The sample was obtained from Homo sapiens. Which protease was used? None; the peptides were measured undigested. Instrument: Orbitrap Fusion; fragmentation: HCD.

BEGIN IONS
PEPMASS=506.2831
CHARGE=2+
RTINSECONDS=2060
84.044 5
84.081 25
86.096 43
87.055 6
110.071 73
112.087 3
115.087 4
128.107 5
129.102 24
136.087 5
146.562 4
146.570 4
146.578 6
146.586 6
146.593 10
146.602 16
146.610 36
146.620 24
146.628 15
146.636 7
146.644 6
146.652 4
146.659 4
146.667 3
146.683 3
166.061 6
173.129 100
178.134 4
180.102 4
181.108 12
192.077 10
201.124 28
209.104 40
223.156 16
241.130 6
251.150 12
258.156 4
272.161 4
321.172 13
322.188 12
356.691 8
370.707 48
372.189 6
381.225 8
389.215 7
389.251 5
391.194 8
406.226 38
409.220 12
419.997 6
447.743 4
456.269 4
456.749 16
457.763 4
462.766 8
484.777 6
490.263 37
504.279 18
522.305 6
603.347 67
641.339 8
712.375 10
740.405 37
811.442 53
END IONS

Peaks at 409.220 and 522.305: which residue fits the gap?
The peaks are 113.085 apart, matching leucine or isoleucine (L/I) with residue mass 113.084.

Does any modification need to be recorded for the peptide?
Modifications to report: none.

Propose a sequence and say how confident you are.
#1 SIAHITRDV (high, 99%)

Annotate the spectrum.
a(2)+ = 173.129, immonium H = 110.071, y(5)+ = 603.347, y(7)+ = 811.442, y(6)++ = 370.707, immonium L/I = 86.096, int(AH) = 209.104, y(7)++ = 406.226, y(6)+ = 740.405, y(4)+ = 490.263, b(2)+ = 201.124, int(HI-CO) = 223.156, int(HI) = 251.150, int(AH-CO) = 181.108, int(IAH) = 322.188, b(4)+ = 409.220, y(8)++ = 462.766, b(7)-H2O++ = 381.225, y(3)+ = 389.215, y(3)-NH3+ = 372.189, b(5)+ = 522.305, b(8)++ = 447.743, int(TR) = 258.156, b(3)+ = 272.161, immonium R-NH3 = 112.087

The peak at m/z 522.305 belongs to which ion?
The m/z 522.305 peak is b(5)+, meaning the first 5 residues (SIAHI), charge 1+.

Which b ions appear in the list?
b2, b3, b4, b5 and b8.

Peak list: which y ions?
y3, y4, y5, y6, y7 and y8.

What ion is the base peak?
m/z: 173.129 | Ion: a(2)+ | Description: the first 2 residues (SI), charge 1+, minus CO